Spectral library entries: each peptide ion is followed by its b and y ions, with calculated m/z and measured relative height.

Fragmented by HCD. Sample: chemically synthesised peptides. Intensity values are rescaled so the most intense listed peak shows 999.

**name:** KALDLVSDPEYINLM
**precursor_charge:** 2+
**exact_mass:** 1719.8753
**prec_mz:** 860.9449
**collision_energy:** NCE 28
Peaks
mass=150.058, height=130 "y1"
mass=200.139, height=579 "b2"
mass=263.142, height=739 "y2"
mass=313.223, height=90 "b3"
mass=377.185, height=350 "y3"
mass=428.250, height=150 "b4"
mass=470.261, height=50 "b9²⁺"
mass=490.269, height=100 "y4"
mass=534.782, height=140 "b10²⁺"
mass=541.334, height=280 "b5"
mass=616.314, height=669 "b11²⁺"
mass=640.403, height=679 "b6"
mass=672.856, height=390 "b12²⁺"
mass=727.435, height=160 "b7"
mass=729.877, height=370 "b13²⁺"
mass=786.419, height=859 "b14²⁺"
mass=842.462, height=999 "b8"
mass=879.428, height=230 "y7"
mass=1068.557, height=839 "b10"
mass=1081.487, height=30 "y9"
mass=1231.620, height=869 "b11"
mass=1344.705, height=460 "b12"
mass=1458.747, height=190 "b13"

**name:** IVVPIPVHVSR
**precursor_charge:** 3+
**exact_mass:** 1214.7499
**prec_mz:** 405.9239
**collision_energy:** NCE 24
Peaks
mass=213.160, height=759 "b2"
mass=249.643, height=80 "y4²⁺"
mass=262.151, height=20 "y2"
mass=299.177, height=20 "y5²⁺"
mass=312.228, height=50 "b3"
mass=347.703, height=999 "y6²⁺"
mass=361.219, height=40 "y3"
mass=404.245, height=110 "y7²⁺"
mass=452.772, height=420 "y8²⁺"
mass=498.278, height=100 "y4"
mass=502.306, height=400 "y9²⁺"
mass=597.347, height=30 "y5"
mass=694.399, height=999 "y6"
mass=807.484, height=60 "y7"
mass=904.536, height=60 "y8"

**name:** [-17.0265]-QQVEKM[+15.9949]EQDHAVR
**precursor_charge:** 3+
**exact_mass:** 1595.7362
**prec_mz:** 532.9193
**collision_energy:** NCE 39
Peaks
mass=175.119, height=440 "y1"
mass=240.098, height=989 "b2"
mass=241.645, height=340 "y4²⁺"
mass=274.187, height=230 "y2"
mass=299.159, height=80 "y5²⁺"
mass=339.166, height=270 "b3"
mass=345.224, height=739 "y3"
mass=363.188, height=80 "y6²⁺"
mass=427.709, height=60 "y7²⁺"
mass=468.209, height=70 "b4"
mass=482.283, height=999 "y4"
mass=501.227, height=110 "y8²⁺"
mass=565.275, height=140 "y9²⁺"
mass=596.304, height=30 "b5"
mass=597.310, height=450 "y5"
mass=629.796, height=90 "y10²⁺"
mass=679.330, height=50 "y11²⁺"
mass=725.369, height=300 "y6"
mass=743.339, height=30 "b6"
mass=854.411, height=350 "y7"
mass=872.382, height=30 "b7"
mass=1001.447, height=80 "y8"
mass=1115.467, height=20 "b9"

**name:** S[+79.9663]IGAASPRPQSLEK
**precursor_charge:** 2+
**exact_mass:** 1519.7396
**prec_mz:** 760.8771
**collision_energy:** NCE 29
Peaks
mass=147.113, height=280 "y1"
mass=276.155, height=230 "y2"
mass=281.090, height=40 "b2"
mass=338.111, height=140 "b3"
mass=389.239, height=50 "y3"
mass=409.148, height=70 "b4"
mass=476.271, height=70 "y4"
mass=521.288, height=140 "y9²⁺"
mass=556.807, height=190 "y10²⁺"
mass=592.325, height=190 "y11²⁺"
mass=620.836, height=999 "y12²⁺"
mass=677.378, height=689 "y13²⁺"
mass=701.383, height=150 "y6"
mass=954.537, height=380 "y8"
mass=1041.569, height=350 "y9"
mass=1112.606, height=260 "y10"
mass=1183.643, height=110 "y11"
mass=1240.664, height=120 "y12"
mass=1245.599, height=70 "b12"
mass=1374.641, height=80 "b13"

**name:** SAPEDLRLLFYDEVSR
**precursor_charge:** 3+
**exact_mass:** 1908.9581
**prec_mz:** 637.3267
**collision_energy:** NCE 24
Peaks
mass=159.076, height=143 "b2"
mass=605.289, height=71 "y5"
mass=705.891, height=107 "y11²⁺"
mass=763.404, height=143 "y12²⁺"
mass=768.352, height=71 "y6"
mass=827.925, height=107 "y13²⁺"
mass=876.452, height=999 "y14²⁺"
mass=915.421, height=107 "y7"